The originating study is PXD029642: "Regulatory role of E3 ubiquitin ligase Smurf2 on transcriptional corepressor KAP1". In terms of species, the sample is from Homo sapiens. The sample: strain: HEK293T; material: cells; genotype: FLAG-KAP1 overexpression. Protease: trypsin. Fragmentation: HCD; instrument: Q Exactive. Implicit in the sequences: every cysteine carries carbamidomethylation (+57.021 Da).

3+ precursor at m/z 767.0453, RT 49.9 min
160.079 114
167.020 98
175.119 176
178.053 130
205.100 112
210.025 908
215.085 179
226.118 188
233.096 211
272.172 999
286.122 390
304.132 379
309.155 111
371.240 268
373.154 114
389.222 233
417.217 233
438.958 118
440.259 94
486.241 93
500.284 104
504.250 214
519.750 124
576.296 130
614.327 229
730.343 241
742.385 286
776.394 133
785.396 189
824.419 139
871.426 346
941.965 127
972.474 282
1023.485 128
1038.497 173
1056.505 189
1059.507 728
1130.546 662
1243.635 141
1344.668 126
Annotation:
175.119,y1
205.100,a2
215.085,b2-H2O
226.118,int(PQ)
233.096,b2
272.172,y2
286.122,b3-H2O
304.132,b3
371.240,y3
389.222,a4
417.217,b4
486.241,b5-H2O
500.284,y4
504.250,b5
614.327,y5
730.343,b7
742.385,y6
776.394,y14-H2O(2+)
785.396,y14(2+)
871.426,y7
941.965,y17(2+)
972.474,y8
1038.497,b10-H2O
1056.505,b10
1059.507,y9
1130.546,y10
1243.635,y11
1344.668,y12
Potential peptides:
#1 MTAISPEPQTLASTEQNEVPR, probability 0.99
Modifications: none; Elemental formula: C96H159N27O36S; Mass error: -0.9 ppm; Bonds covered: 17 of 20; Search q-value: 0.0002; Organism: Homo sapiens; Measured neutral mass: 2298.114 Da; Order taken from the database: M1-T2, P6-E7, P8-Q9